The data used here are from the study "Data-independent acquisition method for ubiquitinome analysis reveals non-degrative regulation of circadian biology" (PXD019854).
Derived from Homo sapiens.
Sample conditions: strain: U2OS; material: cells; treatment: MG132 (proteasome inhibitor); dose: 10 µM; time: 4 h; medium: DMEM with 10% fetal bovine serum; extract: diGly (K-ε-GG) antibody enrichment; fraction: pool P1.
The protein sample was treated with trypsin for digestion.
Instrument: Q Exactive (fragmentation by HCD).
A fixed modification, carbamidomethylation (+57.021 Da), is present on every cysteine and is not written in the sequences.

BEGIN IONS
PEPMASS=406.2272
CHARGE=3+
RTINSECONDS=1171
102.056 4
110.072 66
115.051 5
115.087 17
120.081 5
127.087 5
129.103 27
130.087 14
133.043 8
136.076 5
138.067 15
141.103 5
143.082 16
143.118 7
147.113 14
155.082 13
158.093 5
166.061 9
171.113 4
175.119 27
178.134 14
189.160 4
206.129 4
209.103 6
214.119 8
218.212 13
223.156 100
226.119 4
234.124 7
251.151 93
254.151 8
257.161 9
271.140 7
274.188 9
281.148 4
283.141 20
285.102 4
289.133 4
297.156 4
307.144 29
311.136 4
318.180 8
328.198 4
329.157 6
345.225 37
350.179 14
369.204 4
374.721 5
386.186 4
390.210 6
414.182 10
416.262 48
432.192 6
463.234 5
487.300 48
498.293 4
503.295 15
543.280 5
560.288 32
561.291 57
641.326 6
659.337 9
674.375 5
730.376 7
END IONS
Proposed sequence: LK[+114.0429]SDTAAAAVR - 99%
Chemical formula: C50H89N17O18
Explained intensity: 22%
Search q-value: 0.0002
From protein: Ubiquitin-like modifier-activating enzyme 1 (UBA1, P22314)
Taxon: Homo sapiens
Peak annotations: 158.09 y1-NH3 | 175.12 y1 | 214.12 AAA internal | 257.16 y2-NH3 | 274.19 y2 | 328.20 y3-NH3 | 345.23 y3 | 416.26 y4 | 487.30 y5 | 641.33 b5-H2O | 659.34 b5 | 730.38 b6